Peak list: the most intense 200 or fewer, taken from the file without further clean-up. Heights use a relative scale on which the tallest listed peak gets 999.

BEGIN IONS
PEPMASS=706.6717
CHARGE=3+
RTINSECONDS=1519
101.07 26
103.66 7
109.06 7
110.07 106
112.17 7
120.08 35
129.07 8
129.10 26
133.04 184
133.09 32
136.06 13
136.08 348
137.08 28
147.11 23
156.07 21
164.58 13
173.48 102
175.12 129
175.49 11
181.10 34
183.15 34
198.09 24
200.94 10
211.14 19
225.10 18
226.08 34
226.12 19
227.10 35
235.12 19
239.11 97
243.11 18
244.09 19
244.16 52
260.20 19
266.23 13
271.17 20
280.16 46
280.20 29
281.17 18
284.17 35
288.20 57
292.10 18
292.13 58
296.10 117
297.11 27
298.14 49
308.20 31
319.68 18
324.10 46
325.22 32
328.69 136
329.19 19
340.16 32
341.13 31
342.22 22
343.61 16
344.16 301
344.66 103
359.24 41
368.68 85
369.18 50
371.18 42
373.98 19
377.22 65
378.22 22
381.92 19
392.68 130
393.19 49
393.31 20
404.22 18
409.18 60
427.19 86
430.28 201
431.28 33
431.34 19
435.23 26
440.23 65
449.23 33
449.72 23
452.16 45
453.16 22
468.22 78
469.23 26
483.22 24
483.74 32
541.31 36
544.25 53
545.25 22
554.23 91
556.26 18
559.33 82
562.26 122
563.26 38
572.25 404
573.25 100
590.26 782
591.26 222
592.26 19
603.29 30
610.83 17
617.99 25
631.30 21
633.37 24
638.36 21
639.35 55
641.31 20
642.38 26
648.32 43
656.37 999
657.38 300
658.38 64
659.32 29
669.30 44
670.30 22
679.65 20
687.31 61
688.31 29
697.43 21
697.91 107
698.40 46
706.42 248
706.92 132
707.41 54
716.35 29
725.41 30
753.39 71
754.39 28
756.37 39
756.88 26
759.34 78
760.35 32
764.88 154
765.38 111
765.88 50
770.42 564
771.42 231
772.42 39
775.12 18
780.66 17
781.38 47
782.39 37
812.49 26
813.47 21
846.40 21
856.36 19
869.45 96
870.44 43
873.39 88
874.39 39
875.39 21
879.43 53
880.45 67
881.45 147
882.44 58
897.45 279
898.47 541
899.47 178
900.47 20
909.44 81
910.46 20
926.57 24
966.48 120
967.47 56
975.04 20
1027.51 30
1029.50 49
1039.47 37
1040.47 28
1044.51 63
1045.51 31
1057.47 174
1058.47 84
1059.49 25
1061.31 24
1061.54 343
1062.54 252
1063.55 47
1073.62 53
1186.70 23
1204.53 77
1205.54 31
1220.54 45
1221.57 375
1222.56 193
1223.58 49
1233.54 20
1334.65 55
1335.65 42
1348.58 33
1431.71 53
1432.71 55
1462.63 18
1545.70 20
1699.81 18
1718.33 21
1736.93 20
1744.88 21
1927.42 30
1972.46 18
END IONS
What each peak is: y6 656.37 | b5 590.26 | y7 770.42 | y8 898.47 | b5-H2O 572.25 | y10 1221.57 | imm. Y 136.08 | y9 1061.54 | b6++ 344.16 | y6 isotope 657.38 | b8 897.45 | y9 isotope 1062.54 | y7 isotope 771.42 | b5 isotope 591.26 | y4 430.28 | y10 isotope 1222.56 | imm. C(cam) 133.04 | y8 isotope 899.47 | b9 1057.47 | y13++ 764.88 | y8-NH3 881.45 | y6++ 328.69 | b7++ 392.68 | y1 175.12 | a5 562.26 | internal C(cam)Y-CO 296.10 | y13++ isotope 765.38 | imm. H 110.07 | b6++ isotope 344.66 | b5-H2O isotope 573.25 | b2 239.11 | a8 869.45 | b4 427.19 | b9 isotope 1058.47 | y10-NH3 1204.53 | y7-NH3 753.39 | y6 2nd isotope 658.38 | y9-NH3 1044.51 | b6 687.31 | b4-H2O 409.18 | y8-NH3 isotope 882.44 | internal YQ 292.13 | y2 288.20 | y12 isotope 1432.71 | y6-NH3 639.35 | y11 1334.65 | b8-H2O 879.43 | y12 1431.71 | y13++ 2nd isotope 765.88 | internal PEAA 369.18 | internal PEA 298.14 | b7++ isotope 393.19 | y9 2nd isotope 1063.55 | y5++ 280.16 | internal C(cam)Y 324.10 | b10 1220.54 | internal C(cam)YQ 452.16 | b6-H2O 669.30 | internal PLC(cam) 371.18 | y11 isotope 1335.65 | y3 359.24 | y7 2nd isotope 772.42 | y13-NH3++ 756.37 | a5 isotope 563.26 | b9-H2O 1039.47 | y5-H2O 541.31 | internal PE 227.10 | internal PL-CO 183.15 | b8++ 449.23 | y4 isotope 431.28 | b3 340.16 | y10-NH3 isotope 1205.54 | y9-NH3 isotope 1045.51 | internal PPL 308.20 | y12++ 716.35 | y11-NH3++ 659.32 | b6 isotope 688.31 | imm. Y isotope 137.08 | b9-H2O isotope 1040.47 | internal C(cam)Y-CO isotope 297.11 | imm. Q 101.07 | y3-NH3 342.22 | b6-H2O isotope 670.30 | internal C(cam)YQ isotope 453.16 | y6-H2O 638.36 | y8 2nd isotope 900.47 | y2-NH3 271.17 | b5 2nd isotope 592.26 | internal PL 211.14 | b12 1462.63 | y6-H2O++ 319.68 | internal QN 243.11
Top hit: HTTSYPPLC(cam)YQNPEAALR
Chance of being right: 99%
Modified residues: carbamidomethylation on C9
Elemental formula: C93H140N26O29S
Bond coverage: 16 of 17
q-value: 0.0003
Protein match: Liver carboxylesterase 1 (Ces1, Q8VCC2)
Protein's organism: Mus musculus
Order not fixed by the main ion series: H1-T2

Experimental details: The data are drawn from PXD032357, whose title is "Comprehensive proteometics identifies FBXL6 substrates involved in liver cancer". The sample is from Mus musculus. Experimental condition: material: liver tissue; health: hepatocellular carcinoma. The proteins had been digested by trypsin. The instrument in this experiment was Orbitrap Fusion; ions were fragmented by HCD.